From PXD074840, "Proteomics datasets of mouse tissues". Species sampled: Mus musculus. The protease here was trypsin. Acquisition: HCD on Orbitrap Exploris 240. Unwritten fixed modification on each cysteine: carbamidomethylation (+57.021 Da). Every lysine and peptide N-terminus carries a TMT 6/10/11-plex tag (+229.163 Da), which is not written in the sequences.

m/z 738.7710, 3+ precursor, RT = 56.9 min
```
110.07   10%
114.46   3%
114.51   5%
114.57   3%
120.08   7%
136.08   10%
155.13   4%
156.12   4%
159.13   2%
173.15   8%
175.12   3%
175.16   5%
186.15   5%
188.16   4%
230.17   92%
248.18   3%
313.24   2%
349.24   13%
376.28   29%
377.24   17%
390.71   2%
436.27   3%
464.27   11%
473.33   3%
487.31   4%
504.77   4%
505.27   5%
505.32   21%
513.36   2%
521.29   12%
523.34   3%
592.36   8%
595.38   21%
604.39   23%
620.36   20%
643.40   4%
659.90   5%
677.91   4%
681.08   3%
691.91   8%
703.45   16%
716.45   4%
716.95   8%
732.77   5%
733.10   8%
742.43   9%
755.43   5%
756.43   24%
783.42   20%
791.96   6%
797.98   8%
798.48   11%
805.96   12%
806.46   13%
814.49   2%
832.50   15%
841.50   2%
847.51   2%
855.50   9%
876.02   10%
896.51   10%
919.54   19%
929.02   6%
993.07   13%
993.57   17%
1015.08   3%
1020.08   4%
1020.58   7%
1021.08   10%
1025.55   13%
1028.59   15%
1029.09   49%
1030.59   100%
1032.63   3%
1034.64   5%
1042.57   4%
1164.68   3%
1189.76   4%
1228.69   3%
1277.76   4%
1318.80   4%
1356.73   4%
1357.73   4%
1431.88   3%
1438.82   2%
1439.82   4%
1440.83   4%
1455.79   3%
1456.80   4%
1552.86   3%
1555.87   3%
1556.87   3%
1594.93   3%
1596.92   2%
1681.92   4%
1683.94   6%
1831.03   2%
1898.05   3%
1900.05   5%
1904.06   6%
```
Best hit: FSGVYLEKEVVEK
Confidence: secure, 99%
Molecular formula: C95[13C]12H171N18[15N]3O28
Calculated mass: 2213.2916 Da
Matched intensity: 55%
Bond coverage: 12 of 12
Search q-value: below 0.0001
From protein: Indolethylamine N-methyltransferase (Inmt, P40936)
Order not shown by the fragments: none
Identified fragments:
120.08 imm(F)
136.08 imm(Y)
230.17 whole tag
349.24 a1
376.28 y1
377.24 b1
436.27 a2
464.27 b2
487.31 y2-H2O
505.32 y2
521.29 b3
592.36 a4
595.38 y6++
604.39 y3
620.36 b4
659.90 y7++
691.91 b8++
703.45 y4
716.45 y8++
732.77 p-H2O+++
733.10 p-NH3+++
755.43 a5
756.43 b9++
783.42 b5
797.98 y9++
798.48 y9++ isotope
805.96 b10++
806.46 b10++ isotope
814.49 y5-H2O
832.50 y5
847.51 y10++
855.50 b11++
876.02 y11++
896.51 b6
919.54 y12++
1025.55 b7
1189.76 y6
1318.80 y7
1431.88 y8
1594.93 y9